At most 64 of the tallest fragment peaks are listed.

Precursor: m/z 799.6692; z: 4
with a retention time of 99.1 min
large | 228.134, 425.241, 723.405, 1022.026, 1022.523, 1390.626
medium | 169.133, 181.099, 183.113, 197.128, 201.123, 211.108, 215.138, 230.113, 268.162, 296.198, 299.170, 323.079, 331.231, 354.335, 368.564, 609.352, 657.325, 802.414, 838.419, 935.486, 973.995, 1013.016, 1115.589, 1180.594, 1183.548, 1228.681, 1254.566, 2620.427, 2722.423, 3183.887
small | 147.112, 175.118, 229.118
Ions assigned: y18++ (1022.523); b2 (228.134); b7 (723.405); internal PVVE (425.241); y12 (1390.626); internal PV (197.128); y17++ (973.995); y21++ (1180.594); b3 (299.170); y8 (935.486); internal PV-CO (169.133); y7 (838.419); internal PVV (296.198); internal TQ (230.113); y3 (331.231); internal IS (201.123); internal IS-H2O (183.113); b2-NH3 (211.108); internal VE (229.118); y1 (147.112)
Suggested sequence: INAPVVEISTQPTAVVK(+58.01)HASC(+57.02)PDQYTALK
Confidence: very weak
Alternative assignments: none
Precursor neutral mass: 3194.648 Da

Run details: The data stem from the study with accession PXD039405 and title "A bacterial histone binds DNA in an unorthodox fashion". Proteins were cut into peptides with trypsin. Fragmentation was done with HCD.